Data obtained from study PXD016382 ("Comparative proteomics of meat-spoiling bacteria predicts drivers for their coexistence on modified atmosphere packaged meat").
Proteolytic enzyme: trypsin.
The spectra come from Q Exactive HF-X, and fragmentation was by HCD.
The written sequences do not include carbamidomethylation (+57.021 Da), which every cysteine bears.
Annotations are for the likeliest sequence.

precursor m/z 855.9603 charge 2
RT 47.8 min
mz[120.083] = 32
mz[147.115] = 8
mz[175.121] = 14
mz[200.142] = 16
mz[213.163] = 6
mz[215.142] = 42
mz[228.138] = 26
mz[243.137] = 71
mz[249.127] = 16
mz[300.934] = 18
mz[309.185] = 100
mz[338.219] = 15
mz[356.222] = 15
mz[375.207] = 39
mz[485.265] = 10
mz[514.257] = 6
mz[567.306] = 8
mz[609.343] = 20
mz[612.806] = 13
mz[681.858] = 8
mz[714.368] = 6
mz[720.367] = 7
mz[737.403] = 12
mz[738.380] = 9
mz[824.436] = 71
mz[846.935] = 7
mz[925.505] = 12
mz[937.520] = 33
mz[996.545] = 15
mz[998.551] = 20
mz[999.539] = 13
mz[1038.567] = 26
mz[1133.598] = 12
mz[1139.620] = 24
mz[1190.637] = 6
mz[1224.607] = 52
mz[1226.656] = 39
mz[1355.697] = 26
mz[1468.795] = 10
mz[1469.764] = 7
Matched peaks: y1 +R 175.121, y5 609.343, y6 +Q 737.403, y7 +S 824.436, y8 +I 937.520, y9 +T 1038.567, y10 +T 1139.620, y11 +S 1226.656, y12 +E 1355.697, y13 +L 1468.795, b2 +EI 243.137, b3 +L 356.222, b4 +E 485.265, a2 215.142
Best match: EILESTTISQGTLYR (99%)
Molecular formula: C74H123N19O27
Calculated mass: 1709.8836 Da
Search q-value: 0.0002
From protein: Resolvase (CKN69_13260, A0A2R8A4U3)
Position in protein: 163-177
Residues the ladder does not order: E1-I2, G11-Y14